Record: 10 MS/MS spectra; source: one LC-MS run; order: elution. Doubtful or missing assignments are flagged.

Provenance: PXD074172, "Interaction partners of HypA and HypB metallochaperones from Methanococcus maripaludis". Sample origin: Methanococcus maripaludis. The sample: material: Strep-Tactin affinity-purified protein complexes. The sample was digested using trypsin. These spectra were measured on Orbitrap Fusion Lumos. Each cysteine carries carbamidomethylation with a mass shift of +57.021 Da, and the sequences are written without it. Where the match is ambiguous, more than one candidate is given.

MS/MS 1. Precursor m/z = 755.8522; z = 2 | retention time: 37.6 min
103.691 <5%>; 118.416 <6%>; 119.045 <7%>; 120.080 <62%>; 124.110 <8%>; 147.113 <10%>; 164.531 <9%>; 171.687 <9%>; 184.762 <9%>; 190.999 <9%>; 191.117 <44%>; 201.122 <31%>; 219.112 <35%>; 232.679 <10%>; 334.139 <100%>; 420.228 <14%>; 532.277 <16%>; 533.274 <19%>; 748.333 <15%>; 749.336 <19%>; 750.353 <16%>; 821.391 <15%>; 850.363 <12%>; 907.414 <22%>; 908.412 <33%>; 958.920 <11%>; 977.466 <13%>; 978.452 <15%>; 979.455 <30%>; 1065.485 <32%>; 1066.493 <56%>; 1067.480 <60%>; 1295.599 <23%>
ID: FADISASATDGN[+0.9840]NVK - less likely, 35%; alternatively FADISASATDGNN[+0.9840]VK - less likely, 20%
Positional isomers that this scan does not fully resolve.
Peaks accounted for (top candidate): 120.080: imm F, 147.113: y1, 191.117: a2, 201.122: int. IS, 219.112: b2, 334.139: b3, 532.277: y5, 748.333: y7, 977.466: y10, 979.455: b10

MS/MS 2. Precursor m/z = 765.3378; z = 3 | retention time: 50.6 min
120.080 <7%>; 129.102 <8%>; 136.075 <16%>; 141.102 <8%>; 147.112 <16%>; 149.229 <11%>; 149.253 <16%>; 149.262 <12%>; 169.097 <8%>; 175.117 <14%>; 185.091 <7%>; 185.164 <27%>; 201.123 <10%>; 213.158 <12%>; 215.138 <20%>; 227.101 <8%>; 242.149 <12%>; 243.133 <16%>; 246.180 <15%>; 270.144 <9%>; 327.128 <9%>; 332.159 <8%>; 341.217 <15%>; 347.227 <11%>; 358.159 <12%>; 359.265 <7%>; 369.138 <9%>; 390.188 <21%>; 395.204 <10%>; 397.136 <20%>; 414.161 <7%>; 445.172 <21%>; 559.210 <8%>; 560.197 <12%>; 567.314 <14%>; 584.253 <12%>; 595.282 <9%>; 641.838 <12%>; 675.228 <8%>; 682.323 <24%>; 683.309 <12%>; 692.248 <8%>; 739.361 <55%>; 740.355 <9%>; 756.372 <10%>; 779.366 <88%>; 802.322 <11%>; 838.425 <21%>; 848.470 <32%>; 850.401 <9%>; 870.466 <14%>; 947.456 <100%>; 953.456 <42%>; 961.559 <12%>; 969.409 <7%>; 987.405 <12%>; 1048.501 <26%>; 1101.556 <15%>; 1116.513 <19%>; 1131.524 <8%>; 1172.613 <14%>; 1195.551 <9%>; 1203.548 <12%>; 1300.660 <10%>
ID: LEDPEWN[+0.9840]ALM[+15.9949]MPAPSAEYGR - highly likely, 90%
Peaks accounted for: 136.075: imm Y, 175.117: y1, 215.138: a2, 243.133: b2, 358.159: b3, 390.188: y7 2+, 395.204: y3, 584.253: b5, 595.282: y5, 682.323: y6, 779.366: y7, 850.401: y8, 947.456: y9

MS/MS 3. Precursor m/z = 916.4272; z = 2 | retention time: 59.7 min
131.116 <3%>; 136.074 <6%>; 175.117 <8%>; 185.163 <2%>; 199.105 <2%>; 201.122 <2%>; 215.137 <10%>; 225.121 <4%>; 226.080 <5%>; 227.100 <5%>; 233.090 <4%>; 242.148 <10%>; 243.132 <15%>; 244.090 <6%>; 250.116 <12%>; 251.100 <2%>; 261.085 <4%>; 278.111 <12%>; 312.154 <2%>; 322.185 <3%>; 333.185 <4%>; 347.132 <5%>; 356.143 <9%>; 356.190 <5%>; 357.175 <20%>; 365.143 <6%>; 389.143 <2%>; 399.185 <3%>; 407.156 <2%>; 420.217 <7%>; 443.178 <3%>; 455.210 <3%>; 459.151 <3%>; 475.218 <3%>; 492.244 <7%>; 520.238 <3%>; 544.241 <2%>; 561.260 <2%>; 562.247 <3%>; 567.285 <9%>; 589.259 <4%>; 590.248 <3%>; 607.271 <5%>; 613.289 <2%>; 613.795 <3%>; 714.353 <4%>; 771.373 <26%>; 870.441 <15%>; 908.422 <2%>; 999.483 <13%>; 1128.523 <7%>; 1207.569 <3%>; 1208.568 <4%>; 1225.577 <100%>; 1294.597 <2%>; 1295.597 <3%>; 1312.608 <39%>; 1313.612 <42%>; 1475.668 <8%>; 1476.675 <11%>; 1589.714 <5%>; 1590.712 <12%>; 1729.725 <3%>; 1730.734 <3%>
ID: LQ[+0.9840]NYSPEEVGFFSSAR - more likely than not, 80%; alternatively LQN[+0.9840]YSPEEVGFFSSAR - less likely, 20%
Positional isomers that this scan does not fully resolve.
Peaks accounted for (top candidate): 136.074: imm Y, 175.117: y1, 199.105: int. PE-CO, 215.137: a2, 225.121: b2-H2O, 227.100: int. PE, 233.090: int. YS-H2O, 243.132: b2, 244.090: int. Q[+0.9840]N, 250.116: int. NY-CO, 251.100: int. YS, 278.111: int. NY, 333.185: y3, 347.132: int. NYS-H2O, 356.143: int. PEE, 357.175: b3, 365.143: int. NYS, 407.156: int. Q[+0.9840]NY, 420.217: y4, 455.210: int. PEEV, 492.244: a4, 520.238: b4, 567.285: y5, 589.259: b5-H2O, 607.271: b5, 613.289: y11 2+, 714.353: y6, 771.373: y7, 870.441: y8, 999.483: y9, 1128.523: y10, 1207.569: y11-H2O, 1208.568: y11-H2O 13C, 1225.577: y11, 1294.597: y12-H2O, 1295.597: y12-H2O 13C, 1312.608: y12, 1313.612: y12 13C, 1475.668: y13, 1476.675: y13 13C, 1589.714: y14

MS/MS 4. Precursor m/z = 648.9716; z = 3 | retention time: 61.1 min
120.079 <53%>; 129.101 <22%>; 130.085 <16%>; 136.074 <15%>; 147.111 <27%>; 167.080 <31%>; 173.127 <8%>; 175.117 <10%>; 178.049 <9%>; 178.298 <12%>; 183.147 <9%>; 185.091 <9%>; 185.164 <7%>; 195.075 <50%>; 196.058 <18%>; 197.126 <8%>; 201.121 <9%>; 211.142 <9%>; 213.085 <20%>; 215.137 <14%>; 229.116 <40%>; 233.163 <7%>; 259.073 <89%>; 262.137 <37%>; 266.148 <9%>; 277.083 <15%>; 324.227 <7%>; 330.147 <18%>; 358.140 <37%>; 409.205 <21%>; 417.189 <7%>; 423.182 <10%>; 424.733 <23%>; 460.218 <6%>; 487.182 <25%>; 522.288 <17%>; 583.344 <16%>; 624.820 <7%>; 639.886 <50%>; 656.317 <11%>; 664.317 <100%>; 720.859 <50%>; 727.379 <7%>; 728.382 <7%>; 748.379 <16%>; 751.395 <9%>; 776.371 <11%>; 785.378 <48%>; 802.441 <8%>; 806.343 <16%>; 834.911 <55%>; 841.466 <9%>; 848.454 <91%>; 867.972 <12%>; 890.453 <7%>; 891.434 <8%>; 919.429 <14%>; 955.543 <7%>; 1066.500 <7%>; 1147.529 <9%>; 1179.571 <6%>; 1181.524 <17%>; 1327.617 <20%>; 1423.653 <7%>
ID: EM[+15.9949]VELPM[+31.9898]RYPELFDK - highly likely, 85%
Peaks accounted for: 120.079: imm F, 129.101: y1-H2O, 130.085: y1-NH3, 136.074: imm Y, 147.111: y1, 183.147: int. LP-CO, 201.121: int. VE-CO, 211.142: int. LP, 213.085: b2-CH4SO, 229.116: int. VE, 259.073: b2-H2O, 262.137: y2, 277.083: b2, 358.140: b3-H2O, 409.205: y3, 417.189: int. PM[+31.9898]R, 487.182: b4-H2O, 522.288: y4, 664.317: y10 2+, 720.859: y11 2+, 748.379: y6, 776.371: y12-H2O 2+, 785.378: y12 2+, 806.343: int. PM[+31.9898]RYPE, 834.911: y13 2+, 1327.617: y10

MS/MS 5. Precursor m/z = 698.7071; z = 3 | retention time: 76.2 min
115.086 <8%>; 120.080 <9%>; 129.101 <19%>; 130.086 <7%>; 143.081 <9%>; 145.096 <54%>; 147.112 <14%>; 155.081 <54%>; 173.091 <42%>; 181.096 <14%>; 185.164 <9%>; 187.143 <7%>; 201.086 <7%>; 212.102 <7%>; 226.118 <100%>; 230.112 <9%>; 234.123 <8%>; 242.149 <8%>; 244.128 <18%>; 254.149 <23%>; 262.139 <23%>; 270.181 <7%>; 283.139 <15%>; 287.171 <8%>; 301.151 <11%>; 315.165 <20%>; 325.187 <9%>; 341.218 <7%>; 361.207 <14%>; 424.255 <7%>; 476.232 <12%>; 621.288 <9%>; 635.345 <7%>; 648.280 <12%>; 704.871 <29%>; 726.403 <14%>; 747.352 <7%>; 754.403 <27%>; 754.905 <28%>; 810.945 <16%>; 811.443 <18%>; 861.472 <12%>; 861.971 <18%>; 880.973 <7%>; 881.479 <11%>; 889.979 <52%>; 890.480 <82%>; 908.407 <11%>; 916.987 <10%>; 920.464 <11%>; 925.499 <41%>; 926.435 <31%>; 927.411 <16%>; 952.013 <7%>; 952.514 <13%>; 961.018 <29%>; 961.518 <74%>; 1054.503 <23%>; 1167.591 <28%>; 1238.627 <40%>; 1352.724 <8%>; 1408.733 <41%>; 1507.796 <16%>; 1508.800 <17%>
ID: ATATGTIVGVALKYVGDDVDK with an M+1 precursor - highly likely, 90%
Peaks accounted for: 129.101: y1-H2O, 130.086: y1-NH3, 145.096: a2, 147.112: y1, 155.081: b2-H2O, 173.091: b2, 226.118: b3-H2O, 230.112: y4-NH3 2+, 244.128: b3, 262.139: y2, 270.181: int. IVG, 341.218: int. GVAL, 361.207: y3, 476.232: y4, 648.280: y6, 747.352: y7, 754.403: b9-H2O, 916.987: y18-NH3 2+, 925.499: y18 2+, 952.013: y19-H2O 2+, 952.514: y19-NH3 2+, 961.018: y19 2+, 961.518: y19 2+ 13C

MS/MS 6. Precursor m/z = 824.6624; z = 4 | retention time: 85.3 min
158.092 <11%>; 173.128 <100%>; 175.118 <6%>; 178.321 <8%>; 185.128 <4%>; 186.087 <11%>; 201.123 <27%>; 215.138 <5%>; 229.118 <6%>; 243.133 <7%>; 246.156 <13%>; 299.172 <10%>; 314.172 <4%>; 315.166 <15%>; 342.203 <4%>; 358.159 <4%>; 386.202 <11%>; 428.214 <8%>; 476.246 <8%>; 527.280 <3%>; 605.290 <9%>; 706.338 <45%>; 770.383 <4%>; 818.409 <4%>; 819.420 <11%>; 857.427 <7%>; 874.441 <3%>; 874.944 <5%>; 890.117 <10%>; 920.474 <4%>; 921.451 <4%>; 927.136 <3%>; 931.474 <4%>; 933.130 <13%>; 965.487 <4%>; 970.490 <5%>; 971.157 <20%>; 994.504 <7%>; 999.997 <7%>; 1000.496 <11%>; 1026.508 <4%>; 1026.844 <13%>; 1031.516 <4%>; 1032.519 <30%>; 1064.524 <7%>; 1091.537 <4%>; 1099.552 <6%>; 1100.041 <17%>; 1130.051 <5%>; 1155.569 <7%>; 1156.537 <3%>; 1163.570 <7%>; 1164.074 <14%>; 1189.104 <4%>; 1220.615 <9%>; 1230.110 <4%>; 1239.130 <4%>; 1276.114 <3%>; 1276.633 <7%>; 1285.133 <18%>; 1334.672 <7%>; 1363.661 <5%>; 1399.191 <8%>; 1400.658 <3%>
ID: TVNALEVELQAQ[+0.9840]HNLRDSLENTLTETEAR - more likely than not, 80%; alternatively TVNALEVELQAQHN[+0.9840]LRDSLENTLTETEAR - less likely, 10%
Positional isomers that this scan does not fully resolve.
Peaks accounted for (top candidate): 158.092: y1-NH3, 173.128: a2, 175.118: y1, 185.128: int. AL, 186.087: int. NA, 201.123: b2, 215.138: int. TL, 229.118: int. EV, 243.133: int. LE, 246.156: y2, 299.172: int. NAL, 314.172: int. ALE, 315.166: b3, 342.203: int. LEV, 386.202: b4, 428.214: int. NALE, 476.246: y4, 605.290: y5, 706.338: y6, 819.420: y7, 874.441: y15 2+, 874.944: y15 2+ 13C, 890.117: y23 3+, 920.474: y8, 931.474: y16 2+, 933.130: y24 3+, 994.504: y26 3+, 999.997: y17 2+, 1000.496: y17 2+ 13C, 1032.519: y27 3+, 1064.524: y18 2+, 1091.537: y19-NH3 2+, 1100.041: y19 2+, 1155.569: y20-NH3 2+, 1163.570: y10, 1164.074: y20 2+, 1220.615: y21 2+, 1230.110: b22-H2O 2+, 1239.130: b22 2+, 1276.114: y22-H2O 2+, 1276.633: y11, 1285.133: y22 2+, 1334.672: y23 2+, 1363.661: y12, 1399.191: y24 2+

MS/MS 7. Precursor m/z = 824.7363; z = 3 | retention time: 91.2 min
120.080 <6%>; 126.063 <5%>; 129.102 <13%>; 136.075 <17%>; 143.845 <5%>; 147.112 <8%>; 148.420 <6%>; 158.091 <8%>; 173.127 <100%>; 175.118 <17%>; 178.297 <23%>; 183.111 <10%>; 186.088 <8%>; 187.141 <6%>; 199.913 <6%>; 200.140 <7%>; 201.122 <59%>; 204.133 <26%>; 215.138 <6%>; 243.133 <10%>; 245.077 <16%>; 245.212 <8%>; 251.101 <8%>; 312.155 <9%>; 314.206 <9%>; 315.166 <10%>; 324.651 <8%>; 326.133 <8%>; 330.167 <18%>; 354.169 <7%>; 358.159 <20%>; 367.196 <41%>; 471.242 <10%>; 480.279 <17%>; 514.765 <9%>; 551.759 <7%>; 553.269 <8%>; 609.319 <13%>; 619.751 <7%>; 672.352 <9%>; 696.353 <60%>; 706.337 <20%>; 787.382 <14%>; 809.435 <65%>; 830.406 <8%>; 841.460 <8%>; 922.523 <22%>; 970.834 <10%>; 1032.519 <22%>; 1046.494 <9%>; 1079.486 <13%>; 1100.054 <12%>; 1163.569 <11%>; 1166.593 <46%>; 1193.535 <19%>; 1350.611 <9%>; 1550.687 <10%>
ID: SLLN[+0.9840]SGVDYENIDEILSEIYGK - highly likely, 95%
Peaks accounted for: 129.102: y1-H2O, 136.075: imm Y, 147.112: y1, 173.127: a2, 183.111: b2-H2O, 201.122: b2, 204.133: y2, 215.138: int. EI-CO, 243.133: int. EI, 245.077: int. DE, 312.155: int. LSE-H2O, 314.206: b3, 330.167: int. LSE, 358.159: int. IDE, 367.196: y3, 471.242: int. IDEI, 480.279: y4, 609.319: y5, 672.352: b7, 696.353: y6, 787.382: b8, 809.435: y7, 922.523: y8, 1079.486: b10, 1166.593: y10, 1193.535: b11, 1550.687: b14

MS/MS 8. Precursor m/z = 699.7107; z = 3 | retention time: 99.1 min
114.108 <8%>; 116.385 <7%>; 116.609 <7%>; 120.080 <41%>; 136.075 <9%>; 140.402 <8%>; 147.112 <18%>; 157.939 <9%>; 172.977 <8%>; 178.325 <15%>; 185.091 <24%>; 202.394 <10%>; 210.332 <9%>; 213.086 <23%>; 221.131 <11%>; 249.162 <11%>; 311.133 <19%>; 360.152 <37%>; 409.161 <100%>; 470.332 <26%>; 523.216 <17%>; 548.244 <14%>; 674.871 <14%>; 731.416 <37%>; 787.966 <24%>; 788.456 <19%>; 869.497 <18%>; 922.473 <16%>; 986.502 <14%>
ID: DPFYILEALDGHLE[+14.0157]PILK - less likely, 15%; alternatively DPFYILE[+14.0157]ALDGHLEPILK - less likely, 15%; alternatively DPFYILEALD[+14.0157]GHLEPILK - less likely, 5%
Positional isomers that this scan does not fully resolve.
Peaks accounted for (top candidate): 120.080: imm F, 136.075: imm Y, 147.112: y1, 185.091: a2, 213.086: b2, 360.152: b3, 470.332: y4, 523.216: b4, 674.871: y12 2+, 731.416: y13 2+, 787.966: y14 2+, 869.497: y15 2+

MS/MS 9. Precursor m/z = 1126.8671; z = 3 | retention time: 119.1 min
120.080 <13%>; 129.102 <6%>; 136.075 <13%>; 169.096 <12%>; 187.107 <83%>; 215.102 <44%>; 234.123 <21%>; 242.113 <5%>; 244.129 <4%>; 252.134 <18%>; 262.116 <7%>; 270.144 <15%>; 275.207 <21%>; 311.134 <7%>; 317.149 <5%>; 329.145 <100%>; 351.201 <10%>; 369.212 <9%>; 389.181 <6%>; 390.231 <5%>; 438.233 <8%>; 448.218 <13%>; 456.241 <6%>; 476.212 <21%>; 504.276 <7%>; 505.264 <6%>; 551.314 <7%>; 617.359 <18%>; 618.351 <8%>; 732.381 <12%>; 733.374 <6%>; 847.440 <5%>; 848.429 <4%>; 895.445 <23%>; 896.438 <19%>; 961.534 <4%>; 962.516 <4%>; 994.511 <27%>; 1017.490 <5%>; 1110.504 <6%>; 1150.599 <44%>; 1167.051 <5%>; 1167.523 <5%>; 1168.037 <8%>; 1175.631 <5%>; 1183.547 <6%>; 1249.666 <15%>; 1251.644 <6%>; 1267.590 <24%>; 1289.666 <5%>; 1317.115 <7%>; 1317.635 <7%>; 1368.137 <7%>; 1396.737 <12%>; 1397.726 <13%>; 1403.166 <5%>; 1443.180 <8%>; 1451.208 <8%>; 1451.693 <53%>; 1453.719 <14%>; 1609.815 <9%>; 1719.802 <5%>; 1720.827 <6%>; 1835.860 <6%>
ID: DVNFPATVSIN[+0.9840]AQGQDCYFVGVVYDLNDKK with an M+1 precursor - less likely, 30%; alternatively DVNFPATVSINAQ[+0.9840]GQDCYFVGVVYDLNDKK with an M+1 precursor - less likely, 30%; alternatively DVNFPATVSINAQGQ[+0.9840]DCYFVGVVYDLNDKK with an M+1 precursor - less likely, 30%
Peaks accounted for (top candidate): 120.080: imm F, 129.102: y1-H2O, 136.075: imm Y, 169.096: int. PA, 187.107: a2, 215.102: b2, 234.123: int. NF-CO, 244.129: y4-NH3 2+, 252.134: int. PAT-H2O, 262.116: int. NF, 270.144: int. PAT, 275.207: y2, 311.134: b3-H2O, 329.145: b3, 369.212: int. PATV, 390.231: y3, 448.218: a4, 456.241: int. PATVS, 476.212: b4, 504.276: y4, 617.359: y5, 732.381: y6, 895.445: y7, 994.511: y8, 1150.599: y10, 1167.523: y20 2+, 1249.666: y11, 1267.590: y22 2+, 1317.115: y23 2+, 1396.737: y12, 1403.166: y25 2+, 1443.180: y26-NH3 2+, 1451.693: y26 2+, 1719.802: y14

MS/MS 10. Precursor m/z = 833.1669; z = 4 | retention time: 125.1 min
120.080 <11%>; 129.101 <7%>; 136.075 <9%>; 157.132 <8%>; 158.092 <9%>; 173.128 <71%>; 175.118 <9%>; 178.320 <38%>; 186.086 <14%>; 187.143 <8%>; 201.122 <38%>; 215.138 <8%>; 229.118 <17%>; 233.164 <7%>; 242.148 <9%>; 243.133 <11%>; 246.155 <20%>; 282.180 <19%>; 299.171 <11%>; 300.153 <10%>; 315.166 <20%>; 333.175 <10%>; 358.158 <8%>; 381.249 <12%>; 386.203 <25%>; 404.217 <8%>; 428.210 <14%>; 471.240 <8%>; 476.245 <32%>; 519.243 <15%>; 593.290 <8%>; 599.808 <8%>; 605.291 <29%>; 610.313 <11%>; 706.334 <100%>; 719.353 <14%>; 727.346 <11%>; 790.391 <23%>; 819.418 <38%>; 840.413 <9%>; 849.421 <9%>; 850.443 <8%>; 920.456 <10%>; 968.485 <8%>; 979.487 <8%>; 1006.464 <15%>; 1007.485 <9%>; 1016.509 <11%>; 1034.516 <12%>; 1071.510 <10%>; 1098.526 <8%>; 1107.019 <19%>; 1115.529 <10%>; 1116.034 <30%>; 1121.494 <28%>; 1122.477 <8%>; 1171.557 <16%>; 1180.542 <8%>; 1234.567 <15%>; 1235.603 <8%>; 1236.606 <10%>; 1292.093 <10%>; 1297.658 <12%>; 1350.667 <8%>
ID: VNE[+14.0157]IEAEAKEAVVM[+15.9949]TAPIAVLDSEASLDAADK - less likely, 10%; alternatively VNEIE[+14.0157]AEAKEAVVM[+15.9949]TAPIAVLDSEASLDAADK - less likely, 10%; alternatively VNEIEAE[+14.0157]AKEAVVM[+15.9949]TAPIAVLDSEASLDAADK - less likely, 10%; alternatively VNEIEAEAKE[+14.0157]AVVM[+15.9949]TAPIAVLDSEASLDAADK - less likely, 10%
Positional isomers that this scan does not fully resolve.
Peaks accounted for (top candidate): 129.101: y1-H2O, 315.166: y3-H2O, 333.175: y3, 386.203: y4-H2O, 404.217: y4, 519.243: y5, 719.353: y7, 790.391: y8, 849.421: b16-H2O 2+, 1006.464: y10, 1121.494: y11, 1234.567: y12, 1297.658: b12